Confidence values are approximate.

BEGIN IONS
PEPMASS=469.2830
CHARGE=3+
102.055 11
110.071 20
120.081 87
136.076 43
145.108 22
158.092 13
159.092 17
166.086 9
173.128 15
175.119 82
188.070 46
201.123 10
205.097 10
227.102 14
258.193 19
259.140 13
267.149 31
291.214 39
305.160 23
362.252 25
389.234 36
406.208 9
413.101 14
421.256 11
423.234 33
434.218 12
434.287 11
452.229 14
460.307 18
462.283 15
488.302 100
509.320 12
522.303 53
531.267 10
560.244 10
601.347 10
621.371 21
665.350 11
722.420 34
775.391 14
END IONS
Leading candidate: (itraq4)-LMVPVTVVFTR 0.99
PTMs: an iTRAQ 4-plex tag on the N-terminus; Chemical formula: C63[13C]3H112N15[15N]O15S; Theoretical neutral mass: 1404.8285 Da; Error: -0.9 ppm; Intensity explained: 57%; Backbone bonds with an ion: 8 of 10; Protein: GPI-anchor transamidase component PIGS (Pigs, Q6PD26); Residues: 61-71; Measured neutral mass: 1404.827 Da; Order taken from the database: P4-V5, F9-T10
Fragment assignments:
imm(F) 120.081
whole tag 145.108
y1-17 158.092
int. VT-28 173.128
y1 175.119
int. VT 201.123
b1 258.193
y2-17 259.140
b2 389.234
y3-17 406.208
y3 423.234
a3 460.307
b3 488.302
y4 522.303
y5 621.371
y6 722.420

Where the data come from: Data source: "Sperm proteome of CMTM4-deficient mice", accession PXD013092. Species: Mus musculus. Conditions of this sample: material: sperm; itraq mix: Cmtm4 knockout and wild type. Proteolytic enzyme: trypsin. For these measurements the instrument was Q Exactive.